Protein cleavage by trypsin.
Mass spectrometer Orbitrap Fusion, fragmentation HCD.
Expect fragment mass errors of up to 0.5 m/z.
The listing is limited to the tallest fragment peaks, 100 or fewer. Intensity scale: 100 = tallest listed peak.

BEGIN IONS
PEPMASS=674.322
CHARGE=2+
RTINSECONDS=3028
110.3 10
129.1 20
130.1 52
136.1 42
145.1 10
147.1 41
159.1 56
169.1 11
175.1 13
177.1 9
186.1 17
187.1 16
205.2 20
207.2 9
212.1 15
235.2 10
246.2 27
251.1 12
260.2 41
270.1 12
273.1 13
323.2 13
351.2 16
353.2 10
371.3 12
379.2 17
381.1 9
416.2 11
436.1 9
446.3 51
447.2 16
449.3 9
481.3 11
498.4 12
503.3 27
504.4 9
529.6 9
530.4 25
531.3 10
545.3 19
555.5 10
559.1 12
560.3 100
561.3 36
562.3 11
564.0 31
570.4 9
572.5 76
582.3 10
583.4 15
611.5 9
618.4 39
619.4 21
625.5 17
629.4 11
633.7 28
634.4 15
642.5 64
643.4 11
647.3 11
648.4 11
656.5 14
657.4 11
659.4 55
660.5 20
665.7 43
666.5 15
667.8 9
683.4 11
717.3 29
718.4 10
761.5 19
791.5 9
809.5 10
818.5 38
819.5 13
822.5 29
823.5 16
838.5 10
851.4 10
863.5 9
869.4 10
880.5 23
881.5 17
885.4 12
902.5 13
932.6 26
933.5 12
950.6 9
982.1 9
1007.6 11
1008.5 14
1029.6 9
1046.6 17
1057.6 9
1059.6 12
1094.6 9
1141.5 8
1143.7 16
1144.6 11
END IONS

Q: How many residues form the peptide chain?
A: 12 residues.

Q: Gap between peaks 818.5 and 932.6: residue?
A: Gap: 114.1 | Match: asparagine (N) | Residue mass: 114.0

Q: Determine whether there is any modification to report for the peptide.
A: Yes. Present: oxidation on M1.

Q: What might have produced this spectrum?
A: {"M(ox)GPNNGSEVWLK": "near certain"}

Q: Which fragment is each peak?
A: 147.1 (y1), 260.2 (y2), 446.3 (y3), 545.3 (y4), 761.5 (y6), 818.5 (y7), 932.6 (y8), 1046.6 (y9), 1143.7 (y10), 572.5 (y10^2), 205.2 (b2), 416.2 (b4), 530.4 (b5), 902.5 (b9), 130.1 (y1-NH3), 1029.6 (y9-NH3), 885.4 (b9-NH3), 177.1 (a2), 665.7 (parent-H2O^2), 159.1 (Imm-W), 447.2 (y3 M+1), 531.3 (b5 M+1), 819.5 (y7 M+1), 933.5 (y8 M+1), 1144.6 (y10 M+1)

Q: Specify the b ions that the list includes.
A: b2, b4, b5 and b9.

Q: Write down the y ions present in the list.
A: y1, y2, y3, y4, y6, y7, y8, y9 and y10.